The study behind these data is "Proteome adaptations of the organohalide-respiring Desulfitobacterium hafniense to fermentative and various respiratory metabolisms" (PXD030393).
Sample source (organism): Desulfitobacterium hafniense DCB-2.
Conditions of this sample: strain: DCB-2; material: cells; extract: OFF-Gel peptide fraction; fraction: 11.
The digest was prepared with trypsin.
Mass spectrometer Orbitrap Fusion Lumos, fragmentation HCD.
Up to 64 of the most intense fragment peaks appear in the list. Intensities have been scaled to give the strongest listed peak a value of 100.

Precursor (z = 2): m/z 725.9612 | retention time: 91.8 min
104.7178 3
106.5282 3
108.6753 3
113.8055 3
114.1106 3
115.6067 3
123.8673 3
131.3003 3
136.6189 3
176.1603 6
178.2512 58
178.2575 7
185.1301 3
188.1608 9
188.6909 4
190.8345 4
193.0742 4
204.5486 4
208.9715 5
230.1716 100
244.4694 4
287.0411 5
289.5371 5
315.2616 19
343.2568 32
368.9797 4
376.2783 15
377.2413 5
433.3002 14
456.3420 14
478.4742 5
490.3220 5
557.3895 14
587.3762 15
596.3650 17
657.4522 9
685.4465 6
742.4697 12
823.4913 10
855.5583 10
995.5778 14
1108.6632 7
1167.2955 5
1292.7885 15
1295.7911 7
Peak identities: {"376.2783": "y_1+ +K[+229.1629]", "433.3002": "y_2+ +G", "596.3650": "y_3+ +Y", "823.4913": "y_6+ +GGI", "995.5778": "y_8+ +TA", "1108.6632": "y_9+ +I", "343.2568": "b_1+ +[+229.1629]-I", "456.3420": "b_2+ +I", "557.3895": "b_3+ +T", "685.4465": "b_5+ +AG", "742.4697": "b_6+ +G", "855.5583": "b_7+ +I", "315.2616": "a_1+", "657.4522": "a_5+", "230.1716": "tag ion"}
Peptide call: [+229.1629]-IITAGGIYGK[+229.1629]
Estimated confidence: almost certain
Modifications: a TMT 6/10/11-plex tag on the N-terminus and a TMT 6/10/11-plex tag on K10
Calculated monoisotopic mass: 1449.8961 Da
Mass error: +8.1 ppm
Matched intensity: 59%
Bond coverage: 9 of 9
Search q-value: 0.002
From protein: Preprotein translocase, YajC subunit (Dhaf_3621, B8FQV1)
Protein positions: 47-56
Organism: Desulfitobacterium hafniense
Observed mass: 1449.908 Da